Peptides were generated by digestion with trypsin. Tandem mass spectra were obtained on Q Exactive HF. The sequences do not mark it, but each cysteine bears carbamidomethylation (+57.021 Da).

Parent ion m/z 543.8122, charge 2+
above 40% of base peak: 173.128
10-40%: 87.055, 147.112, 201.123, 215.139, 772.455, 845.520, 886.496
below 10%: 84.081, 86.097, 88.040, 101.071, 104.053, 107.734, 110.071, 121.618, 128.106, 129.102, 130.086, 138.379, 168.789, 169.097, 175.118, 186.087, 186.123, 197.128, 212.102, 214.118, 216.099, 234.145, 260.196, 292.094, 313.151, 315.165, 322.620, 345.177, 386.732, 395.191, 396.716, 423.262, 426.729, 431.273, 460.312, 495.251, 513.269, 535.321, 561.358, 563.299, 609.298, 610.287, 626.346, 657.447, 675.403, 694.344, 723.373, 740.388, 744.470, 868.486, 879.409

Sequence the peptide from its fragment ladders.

A precursor at m/z 543.8122 with charge 2+ means a neutral mass of 1085.610 Da.

The y series goes from the C-terminus, and its starting value is water plus a proton (19.018):
y1 147.112: +128.094 = K
y2 260.196: +113.084 = L/I
y4 460.312: +200.116 = maybe L/I + S, or T + V; order not shown
y5 561.358: +101.046 = T
y6 675.403: +114.045 = N
y7 772.455: +97.052 = P
y8 886.496: +114.041 = N
The whole peptide (MH+) lies 200.12 above the last y ion, matching maybe L/I + S, or T + V; order not shown

Beginning at a proton (1.007), read the b ions from the N-terminus:
b2 201.123: +200.116 = maybe L/I + S, or T + V; order not shown
b3 315.165: +114.042 = N

What the steps support is <gap 200.116>NPNT<gap 200.116>LK; they leave the rest open. Leu and Ile weigh the same, so both are written L.

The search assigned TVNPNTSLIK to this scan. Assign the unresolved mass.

TV accounts for the 200.116 gap (calc. 200.116).
SL accounts for the 200.116 gap (calc. 200.116).
The whole peptide comes to 1085.608 Da, against 1085.610 measured.

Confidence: 99%
Annotated peaks:
m/z 147.112: y1 +K
m/z 260.196: y2 +I
m/z 460.312: y4 +SL
m/z 561.358: y5 +T
m/z 675.403: y6 +N
m/z 772.455: y7 +P
m/z 386.732: y7^2
m/z 886.496: y8 +N
m/z 201.123: b2 +TV
m/z 315.165: b3 +N
m/z 129.102: y1-H2O
m/z 130.086: y1-NH3
m/z 868.486: y8-H2O
m/z 395.191: b4-NH3
m/z 609.298: b6-H2O
m/z 610.287: b6-NH3
m/z 173.128: a2
m/z 186.123: int. VN-CO
m/z 212.102: int. NP
m/z 214.118: int. VN
m/z 216.099: int. NT
m/z 313.151: int. PNT
m/z 513.269: int. PNTSL
m/z 626.346: int. PNTSLI
m/z 84.081: immonium K-NH3
m/z 86.097: immonium L/I
m/z 87.055: immonium N